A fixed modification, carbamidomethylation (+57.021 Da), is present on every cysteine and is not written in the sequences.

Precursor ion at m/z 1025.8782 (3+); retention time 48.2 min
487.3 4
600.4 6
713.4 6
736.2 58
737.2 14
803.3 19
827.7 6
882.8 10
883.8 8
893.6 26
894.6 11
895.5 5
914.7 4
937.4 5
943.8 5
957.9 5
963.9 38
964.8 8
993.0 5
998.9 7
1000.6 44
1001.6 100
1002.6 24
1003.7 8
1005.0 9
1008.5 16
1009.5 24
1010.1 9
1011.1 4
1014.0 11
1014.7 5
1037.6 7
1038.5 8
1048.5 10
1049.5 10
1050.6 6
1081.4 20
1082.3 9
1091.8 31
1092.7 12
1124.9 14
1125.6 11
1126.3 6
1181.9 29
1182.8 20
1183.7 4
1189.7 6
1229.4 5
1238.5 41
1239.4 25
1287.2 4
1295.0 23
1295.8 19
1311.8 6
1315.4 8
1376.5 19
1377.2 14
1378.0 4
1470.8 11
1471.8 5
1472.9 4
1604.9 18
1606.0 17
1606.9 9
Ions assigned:
- 893.6: y9
- 1189.7: y12
- 1470.8: y15
- 736.2: y15++
- 882.8: y18++
- 1009.5: y20++
- 1037.6: y21++
- 1081.4: y22++
- 1124.9: y23++
- 1181.9: y24++
- 1238.5: y25++
- 1295.0: y26++
- 1376.5: y27++
- 963.9: y28+++
- 993.0: y29+++
- 487.3: b4
- 600.4: b5
- 713.4: b6
- 827.7: b7
- 914.7: b8
- 1001.6: b9
- 1311.8: b12
- 1604.9: b15
- 803.3: b15++
- 943.8: b18++
- 1091.8: b21++
- 1315.4: b26++
- 894.6: y9 M+1
- 1002.6: b9 M+1
- 1471.8: y15 M+1
- 1606.0: b15 M+1
Best candidate: VSHYIINSSGPRPPVPPSPAQPPPGVSPSR selected as M+1
Confidence in the match: 30%
Close rivals: VSHYIIN(deam)SSGPRPPVPPSPAQPPPGVSPSR, 5%; another sequence or form, 65%
Neutral mass: 3074.613 Da (M+1 peak)

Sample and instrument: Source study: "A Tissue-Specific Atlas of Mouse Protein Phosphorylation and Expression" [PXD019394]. Sample from Mus musculus. The protein sample was treated with trypsin for digestion. Acquisition: CID on LTQ Orbitrap. The fragment scans are low resolution (about ±0.5 m/z).